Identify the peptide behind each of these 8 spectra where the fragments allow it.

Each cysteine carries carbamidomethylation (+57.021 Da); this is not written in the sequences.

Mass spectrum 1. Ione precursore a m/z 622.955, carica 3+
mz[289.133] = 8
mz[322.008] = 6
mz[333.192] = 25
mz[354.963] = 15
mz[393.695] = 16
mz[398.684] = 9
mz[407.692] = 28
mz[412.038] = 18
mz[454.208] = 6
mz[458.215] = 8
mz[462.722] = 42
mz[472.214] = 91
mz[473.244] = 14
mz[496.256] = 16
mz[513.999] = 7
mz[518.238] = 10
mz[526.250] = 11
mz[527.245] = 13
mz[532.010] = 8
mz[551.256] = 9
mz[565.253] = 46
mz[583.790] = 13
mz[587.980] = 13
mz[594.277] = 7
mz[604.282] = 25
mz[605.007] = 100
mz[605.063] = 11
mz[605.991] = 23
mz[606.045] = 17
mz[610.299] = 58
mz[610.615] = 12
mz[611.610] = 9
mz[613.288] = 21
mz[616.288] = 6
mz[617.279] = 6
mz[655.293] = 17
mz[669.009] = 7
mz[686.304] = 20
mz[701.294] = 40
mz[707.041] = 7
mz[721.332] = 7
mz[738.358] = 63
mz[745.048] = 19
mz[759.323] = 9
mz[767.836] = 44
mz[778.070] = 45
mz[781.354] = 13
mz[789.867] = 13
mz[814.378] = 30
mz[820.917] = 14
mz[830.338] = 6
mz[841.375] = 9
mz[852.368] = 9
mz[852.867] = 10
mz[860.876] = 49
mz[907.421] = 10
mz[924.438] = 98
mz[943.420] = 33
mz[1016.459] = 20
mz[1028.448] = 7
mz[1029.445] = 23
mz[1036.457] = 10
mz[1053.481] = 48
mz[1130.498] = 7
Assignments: 924.438 is y6, 472.214 is b8²⁺, 738.358 is y5, 610.299 is y4, 860.876 is b13²⁺, 1053.481 is y7, 565.253 is b9²⁺, 767.836 is b12²⁺, 462.722 is y6²⁺, 701.294 is b6, 943.420 is b8, 814.378 is b7, 407.692 is b7²⁺, 333.192 is y2, 686.304 is b11²⁺, 655.293 is int. PGEEIE, 496.256 is y3, 789.867 is y12²⁺, 781.354 is y12-NH3²⁺, 583.790 is y8²⁺, 527.245 is y7²⁺, 526.250 is int. PGEEI, 1036.457 is y7-NH3, 852.867 is b13-NH3²⁺ isotope, 518.238 is y7-H2O²⁺, 759.323 is b12-NH3²⁺, 398.684 is b7-H2O²⁺, 852.368 is b13-NH3²⁺, 289.133 is b2, 721.332 is y5-NH3, 454.208 is y6-NH3²⁺, 617.279 is precursor-NH3³⁺
Match: CKPGEEIEWQNYWK
Conf.: near certain
Close rivals: nothing close

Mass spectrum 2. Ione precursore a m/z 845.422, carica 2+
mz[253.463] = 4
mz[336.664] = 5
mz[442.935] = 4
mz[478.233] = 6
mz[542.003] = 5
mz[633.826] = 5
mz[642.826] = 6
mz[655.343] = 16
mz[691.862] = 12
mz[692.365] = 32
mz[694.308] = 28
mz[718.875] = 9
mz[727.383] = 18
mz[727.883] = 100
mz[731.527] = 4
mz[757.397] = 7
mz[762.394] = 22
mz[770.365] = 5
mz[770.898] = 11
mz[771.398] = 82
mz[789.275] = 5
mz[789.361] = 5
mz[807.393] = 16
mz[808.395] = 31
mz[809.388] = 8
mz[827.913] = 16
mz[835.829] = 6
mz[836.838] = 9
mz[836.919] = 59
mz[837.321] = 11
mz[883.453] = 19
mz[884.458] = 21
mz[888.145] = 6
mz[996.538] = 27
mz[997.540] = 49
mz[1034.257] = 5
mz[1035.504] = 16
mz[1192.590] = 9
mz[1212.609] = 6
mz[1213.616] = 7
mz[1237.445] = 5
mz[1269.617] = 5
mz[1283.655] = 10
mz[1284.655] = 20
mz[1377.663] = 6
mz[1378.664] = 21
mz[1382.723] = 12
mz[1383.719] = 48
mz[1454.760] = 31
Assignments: 694.308 is y7, 996.538 is b10, 884.458 is b9 isotope, 883.453 is b9, 1035.504 is y10, 655.343 is b7, 807.393 is y8, 1382.723 is b14, 1283.655 is b13, 1213.616 is b12 isotope, 1377.663 is y14, 1212.609 is b12, 478.233 is y5, 770.365 is b8
Match: QAIDAGVDIIDTAVASM
Conf.: near certain
Close rivals: nothing close

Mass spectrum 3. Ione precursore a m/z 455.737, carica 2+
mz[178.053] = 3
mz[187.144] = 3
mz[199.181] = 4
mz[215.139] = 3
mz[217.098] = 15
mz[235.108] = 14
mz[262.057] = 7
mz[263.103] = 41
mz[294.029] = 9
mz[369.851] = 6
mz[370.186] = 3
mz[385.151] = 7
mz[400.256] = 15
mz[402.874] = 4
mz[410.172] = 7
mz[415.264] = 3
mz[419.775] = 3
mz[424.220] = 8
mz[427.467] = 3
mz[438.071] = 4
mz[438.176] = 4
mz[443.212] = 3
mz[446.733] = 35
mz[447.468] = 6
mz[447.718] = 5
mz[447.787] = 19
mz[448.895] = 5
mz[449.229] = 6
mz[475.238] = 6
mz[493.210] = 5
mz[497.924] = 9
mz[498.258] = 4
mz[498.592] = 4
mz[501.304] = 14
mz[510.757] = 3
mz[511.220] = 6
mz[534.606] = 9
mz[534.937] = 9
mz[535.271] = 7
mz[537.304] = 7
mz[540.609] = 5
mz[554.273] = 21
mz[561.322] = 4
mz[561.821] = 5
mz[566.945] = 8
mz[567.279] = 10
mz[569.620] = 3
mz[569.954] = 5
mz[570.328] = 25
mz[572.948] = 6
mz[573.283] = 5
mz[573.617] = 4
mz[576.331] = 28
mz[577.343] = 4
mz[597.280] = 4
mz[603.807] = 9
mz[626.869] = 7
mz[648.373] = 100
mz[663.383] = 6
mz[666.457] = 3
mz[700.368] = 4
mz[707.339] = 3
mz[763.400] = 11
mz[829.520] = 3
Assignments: 648.373 is y6, 263.103 is b2, 446.733 is precursor-H2O²⁺, 400.256 is y4, 501.304 is y5, 235.108 is a2, 763.400 is y7, 410.172 is b3, 511.220 is b4, 493.210 is b4-H2O, 707.339 is b6
Match: FDFTPVGK
Conf.: near certain
Close rivals: nothing close

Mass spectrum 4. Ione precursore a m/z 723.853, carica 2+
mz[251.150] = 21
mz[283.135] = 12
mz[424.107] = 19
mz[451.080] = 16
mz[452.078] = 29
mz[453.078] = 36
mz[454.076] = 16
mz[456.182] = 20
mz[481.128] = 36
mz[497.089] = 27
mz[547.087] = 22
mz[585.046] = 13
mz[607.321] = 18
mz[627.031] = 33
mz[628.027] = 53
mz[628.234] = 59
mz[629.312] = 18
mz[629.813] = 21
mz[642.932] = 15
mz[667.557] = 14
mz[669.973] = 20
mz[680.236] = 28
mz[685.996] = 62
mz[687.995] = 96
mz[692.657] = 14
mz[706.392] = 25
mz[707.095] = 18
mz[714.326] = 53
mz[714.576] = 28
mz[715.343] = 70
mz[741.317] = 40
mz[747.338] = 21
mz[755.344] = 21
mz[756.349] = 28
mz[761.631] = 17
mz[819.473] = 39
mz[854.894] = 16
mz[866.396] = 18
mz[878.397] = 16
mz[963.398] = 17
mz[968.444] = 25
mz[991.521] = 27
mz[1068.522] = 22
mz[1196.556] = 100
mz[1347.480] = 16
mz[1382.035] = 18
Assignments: 1196.556 is y11, 715.343 is precursor-NH3²⁺, 628.234 is y6, 741.317 is y7, 819.473 is b7, 991.521 is b9, 968.444 is y9, 706.392 is b6, 629.813 is b11²⁺ isotope, 251.150 is b2, 456.182 is y4, 629.312 is b11²⁺, 607.321 is b5
Match: HIEVQVIGDEHGN
Conf.: near certain
Close rivals: nothing close

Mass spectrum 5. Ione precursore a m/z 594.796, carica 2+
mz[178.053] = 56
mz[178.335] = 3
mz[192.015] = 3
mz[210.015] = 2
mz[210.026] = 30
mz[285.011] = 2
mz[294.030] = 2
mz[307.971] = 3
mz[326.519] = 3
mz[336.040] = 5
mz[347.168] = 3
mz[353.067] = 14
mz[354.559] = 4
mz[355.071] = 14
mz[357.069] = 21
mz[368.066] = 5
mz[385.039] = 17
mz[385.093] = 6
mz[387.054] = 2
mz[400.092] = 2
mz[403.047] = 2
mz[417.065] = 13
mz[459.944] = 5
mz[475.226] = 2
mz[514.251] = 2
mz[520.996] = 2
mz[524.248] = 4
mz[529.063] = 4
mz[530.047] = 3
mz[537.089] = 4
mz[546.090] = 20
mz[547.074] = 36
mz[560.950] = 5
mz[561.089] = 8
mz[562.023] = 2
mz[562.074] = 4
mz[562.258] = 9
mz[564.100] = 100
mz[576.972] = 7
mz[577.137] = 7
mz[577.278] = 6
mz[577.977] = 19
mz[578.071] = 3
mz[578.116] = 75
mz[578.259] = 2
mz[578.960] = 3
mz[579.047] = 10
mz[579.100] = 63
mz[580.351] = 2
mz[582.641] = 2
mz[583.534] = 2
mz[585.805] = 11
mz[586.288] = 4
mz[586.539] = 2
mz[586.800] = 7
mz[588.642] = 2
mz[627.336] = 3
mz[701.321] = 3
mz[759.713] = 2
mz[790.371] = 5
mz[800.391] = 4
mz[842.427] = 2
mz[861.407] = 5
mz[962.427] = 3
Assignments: 562.258 is y5, 790.371 is y7, 861.407 is y8, 586.288 is precursor-NH3²⁺, 627.336 is b6, 347.168 is y3, 475.226 is y4, 842.427 is b8, 514.251 is b5
Match: LDVADISQN(+0.98)GR
Conf.: toss-up
Close rivals: LDVADISQNGR(+0.98), long shot

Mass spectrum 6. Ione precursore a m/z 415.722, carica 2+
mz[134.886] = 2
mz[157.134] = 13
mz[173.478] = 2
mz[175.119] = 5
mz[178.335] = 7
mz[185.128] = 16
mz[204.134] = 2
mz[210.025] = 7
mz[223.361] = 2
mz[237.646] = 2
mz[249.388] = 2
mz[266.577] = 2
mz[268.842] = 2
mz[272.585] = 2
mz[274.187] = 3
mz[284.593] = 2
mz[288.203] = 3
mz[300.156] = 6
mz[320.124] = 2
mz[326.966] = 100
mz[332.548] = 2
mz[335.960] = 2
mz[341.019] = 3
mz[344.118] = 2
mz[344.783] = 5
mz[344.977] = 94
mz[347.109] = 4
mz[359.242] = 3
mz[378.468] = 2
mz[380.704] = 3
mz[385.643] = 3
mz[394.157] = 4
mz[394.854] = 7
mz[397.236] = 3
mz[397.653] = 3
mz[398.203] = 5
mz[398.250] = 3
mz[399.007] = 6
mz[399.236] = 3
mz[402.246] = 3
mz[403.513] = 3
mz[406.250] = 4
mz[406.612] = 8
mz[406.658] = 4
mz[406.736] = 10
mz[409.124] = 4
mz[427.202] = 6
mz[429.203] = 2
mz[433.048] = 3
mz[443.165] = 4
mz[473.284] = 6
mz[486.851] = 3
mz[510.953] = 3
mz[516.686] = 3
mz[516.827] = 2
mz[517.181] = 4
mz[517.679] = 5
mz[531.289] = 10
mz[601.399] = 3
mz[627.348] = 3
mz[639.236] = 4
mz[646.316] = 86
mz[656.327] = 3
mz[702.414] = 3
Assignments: 646.316 is y5, 185.128 is b2, 157.134 is a2, 531.289 is y4, 300.156 is b3, 175.119 is y1, 274.187 is y2, 402.246 is y3, 656.327 is b6, 429.203 is b4
Match: ALDEQVR
Conf.: very likely
Close rivals: nothing close

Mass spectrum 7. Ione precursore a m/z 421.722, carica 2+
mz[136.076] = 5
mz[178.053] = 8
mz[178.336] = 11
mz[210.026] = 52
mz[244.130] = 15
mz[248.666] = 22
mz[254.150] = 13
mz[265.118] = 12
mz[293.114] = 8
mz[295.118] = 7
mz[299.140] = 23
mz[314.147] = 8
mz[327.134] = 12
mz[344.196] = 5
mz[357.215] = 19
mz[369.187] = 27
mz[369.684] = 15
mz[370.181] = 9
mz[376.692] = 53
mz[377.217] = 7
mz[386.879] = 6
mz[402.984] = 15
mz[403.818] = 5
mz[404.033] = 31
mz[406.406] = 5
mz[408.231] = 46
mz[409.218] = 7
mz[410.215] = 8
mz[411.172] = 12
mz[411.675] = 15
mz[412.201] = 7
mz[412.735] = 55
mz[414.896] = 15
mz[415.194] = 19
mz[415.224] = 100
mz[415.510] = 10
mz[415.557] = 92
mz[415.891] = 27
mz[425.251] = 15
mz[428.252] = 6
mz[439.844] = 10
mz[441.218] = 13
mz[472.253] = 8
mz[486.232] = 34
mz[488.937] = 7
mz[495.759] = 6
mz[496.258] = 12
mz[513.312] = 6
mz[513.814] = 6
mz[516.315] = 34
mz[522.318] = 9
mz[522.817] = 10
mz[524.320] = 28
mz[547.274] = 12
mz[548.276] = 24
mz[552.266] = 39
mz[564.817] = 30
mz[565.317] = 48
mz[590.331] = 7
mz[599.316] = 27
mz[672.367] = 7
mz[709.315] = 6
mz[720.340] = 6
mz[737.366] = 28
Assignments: 486.232 is y5, 599.316 is y6, 357.215 is b4, 415.194 is y4, 244.130 is b3, 314.147 is y3, 428.252 is b5
Match: SGVIATSAH
Conf.: likely
Close rivals: nothing close

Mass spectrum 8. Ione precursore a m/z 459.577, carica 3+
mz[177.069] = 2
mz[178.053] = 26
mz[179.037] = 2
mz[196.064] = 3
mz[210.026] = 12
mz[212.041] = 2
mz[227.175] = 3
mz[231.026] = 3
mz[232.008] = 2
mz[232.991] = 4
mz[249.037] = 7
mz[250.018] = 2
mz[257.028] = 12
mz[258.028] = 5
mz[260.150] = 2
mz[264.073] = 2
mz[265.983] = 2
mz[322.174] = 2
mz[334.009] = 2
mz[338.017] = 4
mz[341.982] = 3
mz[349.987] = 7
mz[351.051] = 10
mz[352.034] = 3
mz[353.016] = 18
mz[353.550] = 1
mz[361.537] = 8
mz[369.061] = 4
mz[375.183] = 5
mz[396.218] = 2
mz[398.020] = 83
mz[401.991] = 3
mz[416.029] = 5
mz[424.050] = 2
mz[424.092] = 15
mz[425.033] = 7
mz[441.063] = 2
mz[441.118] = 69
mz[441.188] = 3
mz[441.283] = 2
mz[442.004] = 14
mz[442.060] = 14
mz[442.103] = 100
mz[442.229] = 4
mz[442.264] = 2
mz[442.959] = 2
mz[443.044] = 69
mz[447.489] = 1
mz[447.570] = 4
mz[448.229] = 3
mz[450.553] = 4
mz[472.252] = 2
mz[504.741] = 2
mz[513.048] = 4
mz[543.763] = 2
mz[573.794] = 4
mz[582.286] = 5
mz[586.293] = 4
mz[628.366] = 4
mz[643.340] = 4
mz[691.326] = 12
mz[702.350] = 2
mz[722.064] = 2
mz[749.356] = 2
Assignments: 375.183 is y6²⁺, 586.293 is y5, 628.366 is b7, 472.252 is y4, 504.741 is y9²⁺, 749.356 is y6
Match: VGVLSTAYNNKPN
Conf.: long shot
Close rivals: nothing close

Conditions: Sample from Staphylococcus aureus. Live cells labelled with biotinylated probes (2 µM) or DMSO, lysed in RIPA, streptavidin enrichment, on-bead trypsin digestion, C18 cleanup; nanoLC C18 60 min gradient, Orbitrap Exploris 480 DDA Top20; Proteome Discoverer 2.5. Sample details: strain: USA300 JE2; material: cells; medium: tryptic soy agar with 100 mM MgCl2; time: 24 h growth; extract: streptavidin enrichment of probe-labelled proteins. The sample was digested using trypsin. Spectra were acquired by CID fragmentation.